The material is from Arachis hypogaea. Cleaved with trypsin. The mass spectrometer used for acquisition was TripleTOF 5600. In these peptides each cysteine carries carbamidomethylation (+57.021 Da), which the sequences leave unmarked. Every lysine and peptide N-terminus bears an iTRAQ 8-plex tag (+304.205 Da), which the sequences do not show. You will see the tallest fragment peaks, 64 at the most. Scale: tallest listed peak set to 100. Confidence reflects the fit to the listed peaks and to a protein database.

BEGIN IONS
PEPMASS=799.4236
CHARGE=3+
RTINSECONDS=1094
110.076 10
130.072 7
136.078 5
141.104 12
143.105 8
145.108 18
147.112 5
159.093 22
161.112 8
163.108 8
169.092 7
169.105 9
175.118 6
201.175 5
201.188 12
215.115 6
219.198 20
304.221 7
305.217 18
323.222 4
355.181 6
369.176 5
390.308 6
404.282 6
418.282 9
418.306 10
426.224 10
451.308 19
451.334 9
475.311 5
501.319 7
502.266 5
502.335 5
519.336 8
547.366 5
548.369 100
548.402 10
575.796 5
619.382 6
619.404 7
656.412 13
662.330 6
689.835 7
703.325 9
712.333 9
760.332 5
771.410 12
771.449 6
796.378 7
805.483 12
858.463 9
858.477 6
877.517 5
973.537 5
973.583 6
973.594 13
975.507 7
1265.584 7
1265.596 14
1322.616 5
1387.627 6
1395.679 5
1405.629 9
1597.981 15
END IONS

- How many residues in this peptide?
  Residue count: 16.

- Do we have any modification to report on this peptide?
  Yes, as follows: deamidation on N4.

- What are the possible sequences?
  LTHN[Deamidated]SYEDGTPAWAPK
Estimated probability: 95%
Alternatives: none found

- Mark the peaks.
  136.078 = Y immonium, 159.093 = W immonium, 390.308 = a1, 502.266 = b6-H2O²⁺, 519.336 = b2, 548.369 = y2, 575.796 = b7²⁺, 619.404 = y3, 656.412 = b3, 703.325 = b10-H2O²⁺, 712.333 = b10²⁺, 796.378 = b12²⁺, 805.483 = y4, 858.463 = b5, 973.583 = y6, 1265.596 = b8, 1322.616 = b9, 1405.629 = b10-H2O

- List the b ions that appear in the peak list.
  b2, b3, b5, b7, b8, b9, b10 and b12.

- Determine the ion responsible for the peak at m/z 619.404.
  The ion observed at m/z 619.404 is y3. It represents the last 3 residues (APK), charge 1+.